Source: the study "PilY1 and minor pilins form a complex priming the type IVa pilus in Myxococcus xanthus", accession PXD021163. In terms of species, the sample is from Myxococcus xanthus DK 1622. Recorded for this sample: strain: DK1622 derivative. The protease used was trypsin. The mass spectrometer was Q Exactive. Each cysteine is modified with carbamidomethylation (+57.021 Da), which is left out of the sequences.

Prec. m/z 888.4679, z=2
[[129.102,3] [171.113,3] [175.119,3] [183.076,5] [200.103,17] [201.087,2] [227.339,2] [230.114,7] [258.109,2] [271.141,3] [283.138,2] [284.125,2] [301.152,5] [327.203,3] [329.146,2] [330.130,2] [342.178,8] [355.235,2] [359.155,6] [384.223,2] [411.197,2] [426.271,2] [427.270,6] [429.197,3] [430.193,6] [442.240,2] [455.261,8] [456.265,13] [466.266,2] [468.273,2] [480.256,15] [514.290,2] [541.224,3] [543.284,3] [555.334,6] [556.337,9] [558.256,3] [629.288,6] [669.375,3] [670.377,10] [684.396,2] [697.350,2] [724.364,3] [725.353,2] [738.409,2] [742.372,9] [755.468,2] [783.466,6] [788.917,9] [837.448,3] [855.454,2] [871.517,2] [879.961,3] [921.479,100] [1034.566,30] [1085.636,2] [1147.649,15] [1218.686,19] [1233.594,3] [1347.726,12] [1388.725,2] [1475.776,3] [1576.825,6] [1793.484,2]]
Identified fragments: [(175.119, "y(1)+"), (183.076, "b(2)-NH3+"), (200.103, "b(2)+"), (201.087, "int(EA)"), (230.114, "int(QT)"), (258.109, "int(QE)"), (283.138, "b(3)-H2O+"), (284.125, "b(3)-NH3+"), (301.152, "b(3)+"), (327.203, "int(PTK)"), (329.146, "int(QEA)"), (359.155, "int(TQE)"), (411.197, "b(4)-H2O+"), (430.193, "int(TQEA)"), (480.256, "y(4)+"), (541.224, "b(5)-NH3+"), (558.256, "b(5)+"), (629.288, "b(6)+"), (724.364, "b(7)-H2O+"), (725.353, "b(7)-NH3+"), (742.372, "b(7)+"), (788.917, "y(14)++"), (837.448, "b(8)-H2O+"), (855.454, "b(8)+"), (879.961, "parent-NH3++"), (921.479, "y(8)+"), (1034.566, "y(9)+"), (1147.649, "y(10)+"), (1218.686, "y(11)+"), (1347.726, "y(12)+"), (1475.776, "y(13)+"), (1576.825, "y(14)+")]
Peptide: AQTQEALIPTKDAFSR - near certain
Elemental formula: C77H126N22O26; Matched intensity: 71%; Bond coverage: 9 of 15; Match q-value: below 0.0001; Protein match: Acetyl-coenzyme A synthetase (acsA, Q1D030); Position in protein: 2-17; Species: Myxococcus xanthus